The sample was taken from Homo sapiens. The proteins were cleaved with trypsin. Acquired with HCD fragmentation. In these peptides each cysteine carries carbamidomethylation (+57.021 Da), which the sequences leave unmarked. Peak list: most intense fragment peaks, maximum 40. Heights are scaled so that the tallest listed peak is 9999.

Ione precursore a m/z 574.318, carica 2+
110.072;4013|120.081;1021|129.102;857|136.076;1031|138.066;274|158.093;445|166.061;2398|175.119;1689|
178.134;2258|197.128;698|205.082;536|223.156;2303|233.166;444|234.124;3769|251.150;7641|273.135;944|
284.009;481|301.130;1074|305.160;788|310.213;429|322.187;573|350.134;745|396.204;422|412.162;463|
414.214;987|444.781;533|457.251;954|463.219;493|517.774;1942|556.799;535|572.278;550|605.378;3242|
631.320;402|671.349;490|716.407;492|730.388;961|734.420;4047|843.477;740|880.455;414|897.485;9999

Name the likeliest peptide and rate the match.
#1 LHYEGLIFR (confident, 99%)

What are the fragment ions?
110.072: immonium H, 120.081: immonium F, 136.076: immonium Y, 158.093: y1-NH3, 175.119: y1, 223.156: a2, 251.150: b2, 273.135: HY-CO internal, 301.130: HY internal, 305.160: y2-NH3, 322.187: y2, 350.134: YEG internal, 396.204: b3-H2O, 414.214: b3, 463.219: YEGL internal, 517.774: y8^2+, 605.378: y5, 716.407: y6-H2O, 734.420: y6, 880.455: y7-NH3, 897.485: y7

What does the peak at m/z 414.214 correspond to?
The peak at m/z 414.214 belongs to b3, i.e. the first 3 residues (LHY), charge 1+.

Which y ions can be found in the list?
y1, y2, y5, y6, y7 and y8.